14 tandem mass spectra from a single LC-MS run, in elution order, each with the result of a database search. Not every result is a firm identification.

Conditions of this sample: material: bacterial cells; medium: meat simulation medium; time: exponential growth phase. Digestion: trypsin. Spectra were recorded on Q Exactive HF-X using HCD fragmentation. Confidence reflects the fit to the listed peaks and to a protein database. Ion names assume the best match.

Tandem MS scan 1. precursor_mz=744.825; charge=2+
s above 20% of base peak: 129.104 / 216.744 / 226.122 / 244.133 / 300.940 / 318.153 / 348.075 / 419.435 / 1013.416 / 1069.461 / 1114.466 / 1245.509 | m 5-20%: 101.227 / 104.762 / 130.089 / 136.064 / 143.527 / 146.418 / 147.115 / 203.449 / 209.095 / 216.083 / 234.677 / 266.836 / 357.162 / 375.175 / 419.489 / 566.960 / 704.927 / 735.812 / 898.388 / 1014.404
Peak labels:
* 147.12 = y1 +K
* 898.39 = y8
* 1013.42 = y9 +N[Deamidated]
* 1114.47 = y10 +T
* 1245.51 = y11 +M
* 244.13 = b2 +DK
* 375.18 = b3 +M
* 129.10 = y1-H2O
* 130.09 = y1-NH3
* 226.12 = b2-H2O
* 357.16 = b3-H2O
* 735.81 = precursor-H2O++
Rank 1: DKMTN[Deamidated]SSTEMTDK - strong, 90%
Chemical formula: C57H97N15O27S2
Share of listed intensity explained: 37%
Protein: Signal recognition particle receptor FtsY (ftsY, A0A1D2KXM9)

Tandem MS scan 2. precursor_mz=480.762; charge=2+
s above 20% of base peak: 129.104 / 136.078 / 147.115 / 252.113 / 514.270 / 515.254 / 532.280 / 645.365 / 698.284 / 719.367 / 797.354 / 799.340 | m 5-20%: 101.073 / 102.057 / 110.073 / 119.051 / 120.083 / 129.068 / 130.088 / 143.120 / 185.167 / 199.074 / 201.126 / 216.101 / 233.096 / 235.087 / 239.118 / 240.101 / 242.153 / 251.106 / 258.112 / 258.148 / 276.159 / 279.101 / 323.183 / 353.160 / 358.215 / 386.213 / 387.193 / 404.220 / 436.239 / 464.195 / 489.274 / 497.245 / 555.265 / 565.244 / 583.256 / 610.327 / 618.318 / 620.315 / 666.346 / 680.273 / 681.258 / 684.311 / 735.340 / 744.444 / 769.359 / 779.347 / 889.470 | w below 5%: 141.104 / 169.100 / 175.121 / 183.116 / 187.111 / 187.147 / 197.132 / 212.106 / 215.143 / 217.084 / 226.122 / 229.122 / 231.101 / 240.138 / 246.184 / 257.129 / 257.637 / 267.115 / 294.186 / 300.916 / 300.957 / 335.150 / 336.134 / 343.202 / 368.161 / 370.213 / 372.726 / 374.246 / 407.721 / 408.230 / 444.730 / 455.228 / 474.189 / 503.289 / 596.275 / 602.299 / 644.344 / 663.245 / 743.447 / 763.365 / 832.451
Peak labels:
* 147.12 = y1 +K
* 246.18 = y2 +V
* 374.25 = y3 +Q
* 489.27 = y4 +D
* 618.32 = y5 +E
* 719.37 = y6 +T
* 832.45 = y7 +L
* 889.47 = y8 +G
* 129.07 = b2 +AG
* 242.15 = b3 +L
* 343.20 = b4 +T
* 129.10 = y1-H2O
* 130.09 = y1-NH3
* 407.72 = y7-H2O++
* 436.24 = y8-H2O++
* 101.07 = a2
* 102.06 = imm. E
Rank 1: AGLTEDQVK - very strong, 99%
Chemical formula: C40H69N11O16
Share of listed intensity explained: 19%
Protein: Triosephosphate isomerase (tpiA, A0A1D2K0X9)
Peptide ends: one end was not made by the enzyme

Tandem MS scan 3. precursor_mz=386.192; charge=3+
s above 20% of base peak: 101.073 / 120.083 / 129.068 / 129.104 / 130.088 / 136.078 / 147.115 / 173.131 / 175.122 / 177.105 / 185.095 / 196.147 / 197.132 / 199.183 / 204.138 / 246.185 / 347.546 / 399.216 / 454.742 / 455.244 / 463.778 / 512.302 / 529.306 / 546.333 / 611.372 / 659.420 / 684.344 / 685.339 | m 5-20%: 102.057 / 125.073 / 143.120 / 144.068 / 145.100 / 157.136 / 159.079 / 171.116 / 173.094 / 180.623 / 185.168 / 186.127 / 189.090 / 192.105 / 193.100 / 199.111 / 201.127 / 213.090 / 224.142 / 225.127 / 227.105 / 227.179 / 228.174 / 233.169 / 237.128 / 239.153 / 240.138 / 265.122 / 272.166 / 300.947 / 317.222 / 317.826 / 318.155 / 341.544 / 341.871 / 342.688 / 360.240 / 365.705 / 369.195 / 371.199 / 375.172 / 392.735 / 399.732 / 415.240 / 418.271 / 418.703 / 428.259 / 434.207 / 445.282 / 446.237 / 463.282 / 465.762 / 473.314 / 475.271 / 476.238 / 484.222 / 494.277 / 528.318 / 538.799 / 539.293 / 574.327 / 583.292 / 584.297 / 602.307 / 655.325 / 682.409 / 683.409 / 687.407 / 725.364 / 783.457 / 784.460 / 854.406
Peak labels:
* 175.12 = y1 +R
* 360.24 = y3 +GK
* 180.62 = y3++
* 475.27 = y4 +D
* 725.36 = y6 +SY
* 854.41 = y7 +E
* 476.24 = y8++ +P
* 317.83 = y8+++
* 418.70 = y7-H2O++
* 177.11 = a2
* 102.06 = imm. E
* 120.08 = imm. F
* 136.08 = imm. Y
Rank 1: GFPESYDGKR selected as M+1 - moderate, 65%

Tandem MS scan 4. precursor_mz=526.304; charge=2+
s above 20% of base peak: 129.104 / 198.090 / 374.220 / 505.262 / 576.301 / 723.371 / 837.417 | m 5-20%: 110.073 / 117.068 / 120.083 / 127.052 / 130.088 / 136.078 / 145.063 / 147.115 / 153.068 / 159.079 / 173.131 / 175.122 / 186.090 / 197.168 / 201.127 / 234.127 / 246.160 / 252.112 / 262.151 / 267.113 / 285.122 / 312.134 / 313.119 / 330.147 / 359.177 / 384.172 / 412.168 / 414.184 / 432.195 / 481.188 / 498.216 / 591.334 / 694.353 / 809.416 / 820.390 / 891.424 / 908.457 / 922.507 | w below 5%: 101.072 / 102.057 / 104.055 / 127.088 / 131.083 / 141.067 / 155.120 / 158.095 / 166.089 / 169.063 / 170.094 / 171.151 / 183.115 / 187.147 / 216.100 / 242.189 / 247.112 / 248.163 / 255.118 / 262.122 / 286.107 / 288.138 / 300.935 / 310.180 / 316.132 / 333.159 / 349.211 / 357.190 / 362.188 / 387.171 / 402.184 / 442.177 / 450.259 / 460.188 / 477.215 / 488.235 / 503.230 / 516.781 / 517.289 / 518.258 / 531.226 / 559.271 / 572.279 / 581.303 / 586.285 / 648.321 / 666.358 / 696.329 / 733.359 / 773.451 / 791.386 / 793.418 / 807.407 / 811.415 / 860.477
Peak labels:
* 147.12 = y1 +K
* 248.16 = y2 +T
* 349.21 = y3 +T
* 450.26 = y4 +T
* 581.30 = y5 +M
* 696.33 = y6 +D
* 809.42 = y7 +L
* 922.51 = y8 +I
* 242.19 = b2 +KI
* 129.10 = y1-H2O
* 130.09 = y1-NH3
* 517.29 = precursor-NH3++
* 104.06 = imm. M
Rank 1: KILDMTTTK selected as M+1 - strong, 90%
Chemical formula: C45H83N11O15S
Share of listed intensity explained: 15%
Protein: Protein translocase subunit SecA (secA, A0A2X0Q177)

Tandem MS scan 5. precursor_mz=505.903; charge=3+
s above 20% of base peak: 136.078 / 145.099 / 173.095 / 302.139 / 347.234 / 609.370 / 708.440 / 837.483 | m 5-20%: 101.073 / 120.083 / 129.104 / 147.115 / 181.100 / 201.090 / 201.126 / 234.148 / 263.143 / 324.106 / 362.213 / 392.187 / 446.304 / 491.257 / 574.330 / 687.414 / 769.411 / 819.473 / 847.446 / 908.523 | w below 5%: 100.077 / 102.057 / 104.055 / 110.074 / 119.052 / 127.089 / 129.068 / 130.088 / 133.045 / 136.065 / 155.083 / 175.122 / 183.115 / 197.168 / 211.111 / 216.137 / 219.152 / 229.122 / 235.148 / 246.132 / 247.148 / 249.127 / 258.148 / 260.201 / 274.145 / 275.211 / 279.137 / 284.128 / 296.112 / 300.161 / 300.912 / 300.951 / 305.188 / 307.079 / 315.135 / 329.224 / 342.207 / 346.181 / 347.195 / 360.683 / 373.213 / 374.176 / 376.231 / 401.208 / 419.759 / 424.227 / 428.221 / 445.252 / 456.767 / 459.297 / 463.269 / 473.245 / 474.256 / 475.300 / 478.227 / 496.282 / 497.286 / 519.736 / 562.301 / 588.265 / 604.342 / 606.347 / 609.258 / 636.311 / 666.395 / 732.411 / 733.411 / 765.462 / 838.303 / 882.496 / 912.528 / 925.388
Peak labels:
* 147.12 = y1 +K
* 347.20 = y3 +AE
* 636.31 = y6 +SAM
* 925.39 = y8 +EC[Carbamidomethyl]
* 588.27 = y10++ +HI
* 155.08 = b2 +PG
* 478.23 = b4 +WH
* 360.68 = b6++ +IE
* 519.74 = b9++ +C[Carbamidomethyl]SA
* 129.10 = y1-H2O
* 130.09 = y1-NH3
* 258.15 = y2-H2O
* 127.09 = a2
* 102.06 = imm. E
* 104.06 = imm. M
* 110.07 = imm. H
* 133.05 = imm. C(cam)
Rank 1: PGWHIEC[Carbamidomethyl]SAMAEK - strong, 90%
Chemical formula: C65H98N18O20S2
Share of listed intensity explained: 8%
Protein: Cysteine--tRNA ligase (cysS, A0A1D2LV38)

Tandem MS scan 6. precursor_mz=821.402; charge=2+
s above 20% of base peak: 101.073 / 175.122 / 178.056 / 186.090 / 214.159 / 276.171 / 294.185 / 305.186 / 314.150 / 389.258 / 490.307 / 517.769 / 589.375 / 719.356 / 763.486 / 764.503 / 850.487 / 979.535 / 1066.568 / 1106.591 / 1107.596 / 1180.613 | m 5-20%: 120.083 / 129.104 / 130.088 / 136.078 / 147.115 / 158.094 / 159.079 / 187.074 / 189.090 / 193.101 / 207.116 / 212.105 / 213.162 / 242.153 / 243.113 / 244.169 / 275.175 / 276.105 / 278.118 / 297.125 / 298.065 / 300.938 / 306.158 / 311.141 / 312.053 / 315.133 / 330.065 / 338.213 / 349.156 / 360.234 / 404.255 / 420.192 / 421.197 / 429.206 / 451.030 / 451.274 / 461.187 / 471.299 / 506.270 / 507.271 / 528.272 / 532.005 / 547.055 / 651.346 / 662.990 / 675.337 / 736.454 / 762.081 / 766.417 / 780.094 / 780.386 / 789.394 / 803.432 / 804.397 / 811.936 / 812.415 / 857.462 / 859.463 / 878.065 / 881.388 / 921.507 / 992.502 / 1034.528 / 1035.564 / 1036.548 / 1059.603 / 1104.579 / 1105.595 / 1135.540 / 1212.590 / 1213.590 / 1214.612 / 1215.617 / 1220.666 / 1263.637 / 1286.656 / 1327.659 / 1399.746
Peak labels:
* 175.12 = y1 +R
* 276.17 = y2 +T
* 389.26 = y3 +I
* 490.31 = y4 +T
* 589.38 = y5 +V
* 736.45 = y6 +F
* 850.49 = y7 +N
* 979.54 = y8 +E
* 1066.57 = y9 +S
* 1180.61 = y10 +N
* 1327.66 = y11 +M[Oxidation]
* 186.09 = b2 +AN
* 314.15 = b3 +Q
* 461.19 = b4 +M[Oxidation]
* 719.36 = y12-H2O++
* 297.13 = b3-NH3
* 158.09 = a2
* 101.07 = imm. Q
* 120.08 = imm. F
Rank 1: ANQM[Oxidation]NSENFVTITR selected as M+1 - very strong, 99%
Chemical formula: C67H109N21O25S
Share of listed intensity explained: 31%
Protein: Polyketide cyclase (CNY62_03600, A0A291BWF3)

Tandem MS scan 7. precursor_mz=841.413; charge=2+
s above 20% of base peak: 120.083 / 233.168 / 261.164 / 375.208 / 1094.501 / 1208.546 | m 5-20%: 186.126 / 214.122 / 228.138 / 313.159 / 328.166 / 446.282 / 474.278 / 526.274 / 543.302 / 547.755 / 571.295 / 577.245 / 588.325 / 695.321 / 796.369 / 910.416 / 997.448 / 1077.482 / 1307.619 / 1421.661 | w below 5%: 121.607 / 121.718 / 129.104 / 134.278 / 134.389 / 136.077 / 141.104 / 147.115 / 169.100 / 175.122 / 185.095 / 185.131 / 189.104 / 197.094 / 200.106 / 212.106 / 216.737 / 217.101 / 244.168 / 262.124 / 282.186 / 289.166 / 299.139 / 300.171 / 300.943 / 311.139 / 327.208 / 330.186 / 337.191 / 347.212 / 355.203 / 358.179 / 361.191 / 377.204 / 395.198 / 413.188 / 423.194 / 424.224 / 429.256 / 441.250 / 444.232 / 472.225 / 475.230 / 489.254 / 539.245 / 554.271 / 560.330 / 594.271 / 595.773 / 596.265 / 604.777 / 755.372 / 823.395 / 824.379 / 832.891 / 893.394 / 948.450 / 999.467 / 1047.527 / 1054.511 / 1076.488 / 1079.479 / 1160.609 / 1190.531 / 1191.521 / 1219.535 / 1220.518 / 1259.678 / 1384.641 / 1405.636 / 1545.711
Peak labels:
* 175.12 = y1 +R
* 289.17 = y2 +N
* 594.27 = y4 +W[Dioxidation]S
* 695.32 = y5 +T
* 796.37 = y6 +T
* 910.42 = y7 +N
* 997.45 = y8 +S
* 1094.50 = y9 +P
* 547.76 = y9++
* 1208.55 = y10 +N
* 604.78 = y10++
* 1307.62 = y11 +V
* 1421.66 = y12 +N
* 261.16 = b2 +FL
* 375.21 = b3 +N
* 474.28 = b4 +V
* 588.33 = b5 +N
* 577.25 = y4-NH3
* 893.39 = y7-NH3
* 1076.49 = y9-H2O
* 1077.48 = y9-NH3
* 539.25 = y9-NH3++
* 1190.53 = y10-H2O
* 1191.52 = y10-NH3
* 595.77 = y10-H2O++
* 596.27 = y10-NH3++
* 358.18 = b3-NH3
* 571.30 = b5-NH3
* 233.17 = a2
* 347.21 = a3
* 446.28 = a4
* 560.33 = a5
* 832.89 = precursor-NH3++
* 185.10 = int. PS
* 186.13 = int. NV-CO
* 212.11 = int. NP
* 214.12 = int. NV
* 228.14 = int. LN
* 299.14 = int. NPS
* 327.21 = int. LNV
* 328.17 = int. NVN
* 441.25 = int. LNVN
* 120.08 = imm. F
Rank 1: FLNVNPSNTTW[Dioxidation]SNR - strong, 90%
Chemical formula: C72H108N22O25
Share of listed intensity explained: 81%
Protein: Transketolase (tkt, A0A1D2K664)

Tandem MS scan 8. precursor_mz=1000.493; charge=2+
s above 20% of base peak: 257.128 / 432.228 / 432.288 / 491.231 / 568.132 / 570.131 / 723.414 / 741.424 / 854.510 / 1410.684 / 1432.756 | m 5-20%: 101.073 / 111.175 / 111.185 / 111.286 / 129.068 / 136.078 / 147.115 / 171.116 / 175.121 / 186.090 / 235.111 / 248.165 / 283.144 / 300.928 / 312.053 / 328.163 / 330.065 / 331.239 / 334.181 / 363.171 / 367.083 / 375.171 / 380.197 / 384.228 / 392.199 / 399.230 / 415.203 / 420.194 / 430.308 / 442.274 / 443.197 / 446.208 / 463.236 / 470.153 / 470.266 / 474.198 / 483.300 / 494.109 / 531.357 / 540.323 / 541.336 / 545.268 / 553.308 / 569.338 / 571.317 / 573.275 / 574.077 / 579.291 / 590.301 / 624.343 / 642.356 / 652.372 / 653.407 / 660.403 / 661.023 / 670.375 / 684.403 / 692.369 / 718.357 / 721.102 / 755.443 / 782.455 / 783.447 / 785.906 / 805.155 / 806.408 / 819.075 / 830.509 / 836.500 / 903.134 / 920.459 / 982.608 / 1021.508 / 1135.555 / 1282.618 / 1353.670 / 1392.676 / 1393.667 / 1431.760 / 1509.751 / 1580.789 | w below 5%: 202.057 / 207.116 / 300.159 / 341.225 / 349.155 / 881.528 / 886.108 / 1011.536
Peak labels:
* 147.12 = y1 +K
* 248.17 = y2 +T
* 579.29 = y4 +EW[Oxidation]
* 692.37 = y5 +L
* 806.41 = y6 +N
* 920.46 = y7 +N
* 1021.51 = y8 +T
* 1135.56 = y9 +N
* 1282.62 = y10 +F
* 1353.67 = y11 +A
* 1410.68 = y12 +G
* 1509.75 = y13 +V
* 1580.79 = y14 +A
* 129.07 = b2 +AG
* 257.13 = b3 +Q
* 420.19 = b4 +Y
* 491.23 = b5 +A
* 590.30 = b6 +V
* 718.36 = b8 +GA
* 432.23 = y3-H2O
* 1392.68 = y12-H2O
* 1393.67 = y12-NH3
* 573.28 = b6-NH3
* 101.07 = a2
* 392.20 = a4
* 463.24 = a5
* 334.18 = int. YAV
* 349.16 = int. GQY
* 363.17 = int. QYA
* 136.08 = imm. Y
Rank 1: AGQYAVGAFNTNNLEW[Oxidation]TK - moderate, 75%

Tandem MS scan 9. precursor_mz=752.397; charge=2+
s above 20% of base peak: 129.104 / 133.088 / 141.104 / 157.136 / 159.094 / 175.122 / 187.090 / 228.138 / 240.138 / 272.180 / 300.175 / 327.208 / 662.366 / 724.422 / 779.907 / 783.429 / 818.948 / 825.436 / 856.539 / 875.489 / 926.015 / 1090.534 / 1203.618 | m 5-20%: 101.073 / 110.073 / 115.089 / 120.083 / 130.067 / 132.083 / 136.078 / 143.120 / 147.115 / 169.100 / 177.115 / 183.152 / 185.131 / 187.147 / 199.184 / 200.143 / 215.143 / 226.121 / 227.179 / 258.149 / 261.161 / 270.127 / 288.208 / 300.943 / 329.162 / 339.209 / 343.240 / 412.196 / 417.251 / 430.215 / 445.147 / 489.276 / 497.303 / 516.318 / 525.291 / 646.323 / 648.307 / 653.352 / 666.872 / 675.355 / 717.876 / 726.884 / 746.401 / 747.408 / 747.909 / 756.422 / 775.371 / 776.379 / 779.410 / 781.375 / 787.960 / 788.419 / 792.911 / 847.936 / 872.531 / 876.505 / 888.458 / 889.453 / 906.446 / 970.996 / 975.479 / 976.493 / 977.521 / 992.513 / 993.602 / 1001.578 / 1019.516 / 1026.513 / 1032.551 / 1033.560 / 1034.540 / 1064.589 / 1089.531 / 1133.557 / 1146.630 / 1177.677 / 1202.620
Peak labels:
* 175.12 = y1 +R
* 288.21 = y2 +I
* 417.25 = y3 +E
* 646.32 = y5 +ND
* 775.37 = y6 +E
* 888.46 = y7 +L
* 975.48 = y8 +S
* 1089.53 = y9 +N
* 1202.62 = y10 +I
* 300.18 = b2 +LW
* 272.18 = a2
* 159.09 = imm. W
* 776.38 = y6 M+1
* 889.45 = y7 M+1
* 1090.53 = y9 M+1
* 1203.62 = y10 M+1
Rank 1: LWINSLENDEIR selected as M+2 - strong, 95%
Chemical formula: C66H104N18O22
Share of listed intensity explained: 21%

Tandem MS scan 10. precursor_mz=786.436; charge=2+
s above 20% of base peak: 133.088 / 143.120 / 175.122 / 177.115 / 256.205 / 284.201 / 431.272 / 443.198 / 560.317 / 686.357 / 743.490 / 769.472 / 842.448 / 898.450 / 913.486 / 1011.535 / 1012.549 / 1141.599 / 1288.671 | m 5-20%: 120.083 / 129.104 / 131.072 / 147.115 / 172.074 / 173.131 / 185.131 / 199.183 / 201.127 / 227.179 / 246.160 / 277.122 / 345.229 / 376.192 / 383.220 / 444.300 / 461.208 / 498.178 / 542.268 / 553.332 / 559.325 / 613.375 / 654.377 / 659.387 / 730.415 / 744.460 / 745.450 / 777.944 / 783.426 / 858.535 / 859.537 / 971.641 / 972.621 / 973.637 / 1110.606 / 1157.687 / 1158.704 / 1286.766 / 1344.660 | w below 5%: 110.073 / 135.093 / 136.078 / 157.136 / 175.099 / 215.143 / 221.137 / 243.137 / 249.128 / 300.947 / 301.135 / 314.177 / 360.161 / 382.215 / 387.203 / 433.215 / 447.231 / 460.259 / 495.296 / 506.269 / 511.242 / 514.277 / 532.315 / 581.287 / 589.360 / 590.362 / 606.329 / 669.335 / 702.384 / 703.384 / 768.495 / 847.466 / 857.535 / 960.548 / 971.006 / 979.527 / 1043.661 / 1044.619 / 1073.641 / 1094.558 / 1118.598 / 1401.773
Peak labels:
* 175.12 = y1 +R
* 246.16 = y2 +A
* 345.23 = y3 +V
* 460.26 = y4 +D
* 686.36 = y6 +PE
* 842.45 = y8 +GV
* 913.49 = y9 +A
* 1012.55 = y10 +V
* 1141.60 = y11 +E
* 1288.67 = y12 +F
* 284.20 = b2 +[Carbamidomethyl]-IL
* 431.27 = b3 +F
* 560.32 = b4 +E
* 659.39 = b5 +V
* 669.34 = y6-NH3
* 143.12 = a1
* 256.21 = a2
* 249.13 = int. FE-CO
* 277.12 = int. FE
* 376.19 = int. FEV
* 447.23 = int. FEVA
* 120.08 = imm. F
Rank 1: [Carbamidomethyl]-ILFEVAGVPEDVAR - moderate, 70%

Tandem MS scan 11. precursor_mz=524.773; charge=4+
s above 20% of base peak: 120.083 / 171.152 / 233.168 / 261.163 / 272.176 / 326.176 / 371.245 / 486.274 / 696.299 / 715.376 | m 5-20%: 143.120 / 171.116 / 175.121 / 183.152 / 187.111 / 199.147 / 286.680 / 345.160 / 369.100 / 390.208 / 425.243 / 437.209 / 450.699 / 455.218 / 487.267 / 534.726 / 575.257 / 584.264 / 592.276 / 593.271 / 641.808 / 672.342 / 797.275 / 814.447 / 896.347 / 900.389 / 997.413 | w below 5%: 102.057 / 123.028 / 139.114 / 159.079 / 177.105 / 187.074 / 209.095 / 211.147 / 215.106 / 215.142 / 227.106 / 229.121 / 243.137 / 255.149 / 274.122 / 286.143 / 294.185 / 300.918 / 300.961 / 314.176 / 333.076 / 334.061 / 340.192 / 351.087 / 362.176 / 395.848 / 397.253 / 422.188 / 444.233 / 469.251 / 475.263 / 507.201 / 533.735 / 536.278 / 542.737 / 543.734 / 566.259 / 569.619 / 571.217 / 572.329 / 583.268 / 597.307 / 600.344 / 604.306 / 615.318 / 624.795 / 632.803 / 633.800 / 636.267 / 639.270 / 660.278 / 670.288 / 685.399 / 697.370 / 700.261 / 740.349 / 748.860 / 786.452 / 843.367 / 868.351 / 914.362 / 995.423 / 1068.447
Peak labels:
* 175.12 = y1 +R
* 272.18 = y2 +P
* 371.25 = y3 +V
* 486.27 = y4 +D
* 615.32 = y5 +E
* 672.34 = y6 +G
* 592.28 = y11++
* 641.81 = y12++ +V
* 748.86 = y14++ +DV
* 261.16 = b2 +FL
* 390.21 = b3 +E
* 487.27 = b4 +P
* 600.34 = b5 +I
* 715.38 = b6 +D
* 814.45 = b7 +V
* 255.15 = y2-NH3
* 597.31 = y5-H2O
* 995.42 = y9-H2O
* 533.74 = y10-H2O++
* 583.27 = y11-H2O++
* 632.80 = y12-H2O++
* 740.35 = y14-NH3++
* 469.25 = b4-H2O
* 697.37 = b6-H2O
* 233.17 = a2
* 786.45 = a7
* 143.12 = int. VA-CO
* 159.08 = int. GE-CO
* 171.12 = int. VA
* 171.15 = int. VV-CO
* 183.15 = int. PI-CO
* 187.07 = int. GE
* 187.11 = int. DV-CO
* 199.15 = int. VV
* 209.10 = int. EP-H2O
* 211.15 = int. PI
* 215.11 = int. DV
* 215.14 = int. LE-CO
* 227.11 = int. EP
* 229.12 = int. ID
* 243.14 = int. LE
* 314.18 = int. DVV
* 326.18 = int. PID
* 340.19 = int. LEP
* 425.24 = int. PIDV
* 455.22 = int. EPID
* 102.06 = imm. E
* 120.08 = imm. F
Rank 1: FLEPIDVVVADGFGEDVPR with a sodium ion in place of a proton (+21.982 Da); the site is not settled - strong, 90%
Protein: Phosphoglycerate kinase (pgk, A0A1D2KJJ8)

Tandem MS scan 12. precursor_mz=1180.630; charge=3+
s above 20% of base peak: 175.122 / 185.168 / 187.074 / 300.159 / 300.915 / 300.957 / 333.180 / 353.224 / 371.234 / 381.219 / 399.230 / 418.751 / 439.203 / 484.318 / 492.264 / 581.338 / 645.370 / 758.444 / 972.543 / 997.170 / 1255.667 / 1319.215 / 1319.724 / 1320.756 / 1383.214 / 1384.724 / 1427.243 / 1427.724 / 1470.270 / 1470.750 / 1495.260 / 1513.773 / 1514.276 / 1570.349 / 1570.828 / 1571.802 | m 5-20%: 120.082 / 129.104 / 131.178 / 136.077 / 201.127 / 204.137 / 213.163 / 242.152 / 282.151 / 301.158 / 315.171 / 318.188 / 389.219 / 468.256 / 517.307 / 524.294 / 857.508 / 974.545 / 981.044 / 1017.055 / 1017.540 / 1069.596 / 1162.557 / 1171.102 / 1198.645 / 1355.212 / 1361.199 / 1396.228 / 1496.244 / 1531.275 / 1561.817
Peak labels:
* 204.14 = y2 +GK
* 333.18 = y3 +E
* 517.31 = y5 +AI
* 645.37 = y6 +Q
* 758.44 = y7 +I
* 857.51 = y8 +V
* 972.54 = y9 +D
* 1319.72 = y12 +SFL
* 1017.06 = y19++
* 1198.65 = y22++ +YSL
* 1255.67 = y24++ +GG
* 1355.21 = y26++ +AQ
* 1427.24 = y28++ +SG
* 1470.75 = y29++ +S
* 1514.28 = y30++ +S
* 1570.83 = y31++ +L
* 187.07 = b2 +EG
* 300.16 = b3 +L
* 399.23 = b4 +V
* 129.10 = y1-H2O
* 315.17 = y3-H2O
* 1561.82 = y31-H2O++
* 282.15 = b3-H2O
* 381.22 = b4-H2O
* 581.34 = b6-H2O
* 371.23 = a4
* 120.08 = imm. F
* 136.08 = imm. Y
Rank 1: EGLVLSSSGAQGGYSLAANKN[Deamidated]DVSFLDVIQAIEGK selected as M+1 - weak, 50%; or EGLVLSSSGAQGGYSLAAN[Deamidated]KNDVSFLDVIQAIEGK selected as M+1 - weak, 40%
Protein: Rrf2 family transcriptional regulator (CNY62_03585, A0A1D2LJY5)

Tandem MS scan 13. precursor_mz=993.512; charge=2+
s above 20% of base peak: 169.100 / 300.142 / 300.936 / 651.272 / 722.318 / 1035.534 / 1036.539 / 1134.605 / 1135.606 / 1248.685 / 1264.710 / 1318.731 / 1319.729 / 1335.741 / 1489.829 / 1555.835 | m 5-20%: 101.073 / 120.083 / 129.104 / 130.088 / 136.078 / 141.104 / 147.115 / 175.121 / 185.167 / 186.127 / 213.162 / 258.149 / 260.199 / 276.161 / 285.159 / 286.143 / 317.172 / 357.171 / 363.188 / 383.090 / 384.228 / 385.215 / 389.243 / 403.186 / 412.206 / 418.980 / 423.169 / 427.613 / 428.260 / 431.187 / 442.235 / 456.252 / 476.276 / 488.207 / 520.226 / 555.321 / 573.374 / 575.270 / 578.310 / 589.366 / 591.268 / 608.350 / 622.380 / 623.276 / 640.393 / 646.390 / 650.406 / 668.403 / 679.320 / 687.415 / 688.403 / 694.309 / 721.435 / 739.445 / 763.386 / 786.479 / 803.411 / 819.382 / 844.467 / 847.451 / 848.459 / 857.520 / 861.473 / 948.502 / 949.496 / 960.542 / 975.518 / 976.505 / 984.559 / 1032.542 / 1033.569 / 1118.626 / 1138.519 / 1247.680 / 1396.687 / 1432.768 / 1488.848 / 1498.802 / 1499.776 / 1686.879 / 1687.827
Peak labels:
* 147.12 = y1 +K
* 276.16 = y2 +E
* 389.24 = y3 +L
* 573.37 = y5 +AL
* 687.42 = y6 +N
* 786.48 = y7 +V
* 857.52 = y8 +A
* 1264.71 = y11 +PFY
* 1335.74 = y12 +A
* 1498.80 = y13 +Y
* 1555.84 = y14 +G
* 1686.88 = y15 +M
* 169.10 = b2 +PA
* 300.14 = b3 +M
* 431.19 = b4 +M
* 488.21 = b5 +G
* 651.27 = b6 +Y
* 129.10 = y1-H2O
* 130.09 = y1-NH3
* 258.15 = y2-H2O
* 1247.68 = y11-NH3
* 1318.73 = y12-NH3
* 141.10 = a2
* 403.19 = a4
* 623.28 = a6
* 285.16 = int. AVN
* 120.08 = imm. F
* 136.08 = imm. Y
* 1248.69 = y11-NH3 M+1
* 1319.73 = y12-NH3 M+1
Rank 1: PAMMGYAPFYAVNALLEK - very strong, 99%
Chemical formula: C93H140N20O24S2
Share of listed intensity explained: 45%
Protein: acetyl-CoA C-acetyltransferase (mevB, A0A1D2KQ86)
Peptide ends: one end was not made by the enzyme

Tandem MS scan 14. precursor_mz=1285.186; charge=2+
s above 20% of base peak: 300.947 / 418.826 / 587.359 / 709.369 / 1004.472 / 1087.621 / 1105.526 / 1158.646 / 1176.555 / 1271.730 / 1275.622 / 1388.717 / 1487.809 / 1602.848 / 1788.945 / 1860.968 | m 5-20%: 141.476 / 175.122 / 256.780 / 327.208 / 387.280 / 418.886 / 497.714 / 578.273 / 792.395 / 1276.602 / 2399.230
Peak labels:
* 175.12 = y1 +R
* 387.28 = y3 +VL
* 587.36 = y5 +AE
* 1087.62 = y10
* 1158.65 = y11 +A
* 1271.73 = y12 +I
* 1487.81 = y14 +SE
* 1602.85 = y15 +D
* 1788.95 = y16 +W
* 709.37 = b6
Rank 1: LTMTYVAWDSEIASTNVVAEVLR selected as M+1 - strong, 90%
Chemical formula: C114H182N28O37S
Share of listed intensity explained: 39%
Protein: Glycine/betaine ABC transporter (opuAC, A0A1D2K3G7)